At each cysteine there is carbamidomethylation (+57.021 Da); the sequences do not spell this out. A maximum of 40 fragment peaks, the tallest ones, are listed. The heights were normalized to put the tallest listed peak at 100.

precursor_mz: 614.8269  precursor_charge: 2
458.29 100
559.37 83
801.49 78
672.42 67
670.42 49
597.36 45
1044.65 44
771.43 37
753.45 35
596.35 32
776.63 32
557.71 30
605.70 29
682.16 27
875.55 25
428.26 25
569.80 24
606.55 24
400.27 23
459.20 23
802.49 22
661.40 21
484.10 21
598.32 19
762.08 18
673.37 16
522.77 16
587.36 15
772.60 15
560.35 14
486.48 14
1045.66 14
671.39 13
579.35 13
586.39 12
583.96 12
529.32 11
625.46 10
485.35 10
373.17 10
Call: ALGWELTPWR
Confidence: near certain, 99%
Other possibilities: none
Molecular formula: C59H85N15O14 | Precursor mass error: -0.6 ppm | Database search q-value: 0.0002 | Organism: Myxococcus xanthus | Precursor neutral mass: 1227.639 Da
Fragment matches: a4+ 400.27; b4+ 428.26; y3+ 458.29; y3+ M+1 459.20; y8++ 522.77; a5+ 529.32; y4+ 559.37; y4+ M+1 560.35; y9++ 579.35; b6+ 670.42; b6+ M+1 671.39; y5+ 672.42; y5+ M+1 673.37; b7-H2O+ 753.45; b7+ 771.43; b7+ M+1 772.60; y6+ 801.49; y6+ M+1 802.49; y8+ 1044.65; y8+ M+1 1045.66

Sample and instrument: organism=Myxococcus xanthus DK 1622. Sample details: strain: DK1622; material: colony cells from interaction zone; medium: CTT agar (1.5%); pairing: wild type with wild type (non-boundary); genotype: wild type. Proteolysis: trypsin. Fragmentation: CID; instrument: LTQ Orbitrap Velos. Fragment m/z values are accurate only to about 0.5.